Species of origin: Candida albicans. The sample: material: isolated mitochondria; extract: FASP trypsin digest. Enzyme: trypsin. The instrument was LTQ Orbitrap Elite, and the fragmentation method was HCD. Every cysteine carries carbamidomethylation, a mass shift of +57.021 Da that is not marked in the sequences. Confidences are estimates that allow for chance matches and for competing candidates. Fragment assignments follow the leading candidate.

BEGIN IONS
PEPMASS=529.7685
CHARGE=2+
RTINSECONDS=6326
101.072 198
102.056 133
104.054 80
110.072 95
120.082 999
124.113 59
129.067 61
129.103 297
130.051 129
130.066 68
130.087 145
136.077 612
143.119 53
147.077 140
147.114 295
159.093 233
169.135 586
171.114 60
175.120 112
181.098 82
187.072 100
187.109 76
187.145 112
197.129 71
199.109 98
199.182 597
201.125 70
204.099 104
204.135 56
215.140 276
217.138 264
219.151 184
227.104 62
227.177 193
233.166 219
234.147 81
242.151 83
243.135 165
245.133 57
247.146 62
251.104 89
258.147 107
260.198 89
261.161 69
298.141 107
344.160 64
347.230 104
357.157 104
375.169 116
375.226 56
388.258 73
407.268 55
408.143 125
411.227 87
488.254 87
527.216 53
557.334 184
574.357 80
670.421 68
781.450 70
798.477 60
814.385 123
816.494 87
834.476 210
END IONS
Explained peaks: y(1) 147.114; y(2) 260.198; y(3) 407.268; b(2) 245.133; y(1)-18 129.103; y(1)-17 130.087; a(2) 217.138; int. YED 408.143; immonium E 102.056; immonium M 104.054; immonium F 120.082; immonium Y 136.077
Leading candidate: LMYEDFLK (0.95)
PTMs: none
Elemental formula: C50H75N9O14S
Calculated monoisotopic mass: 1057.5154 Da
Precursor error: +6.6 ppm
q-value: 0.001
Observed mass: 1057.522 Da
Order not shown by the fragments: L1-M2, Y3-D5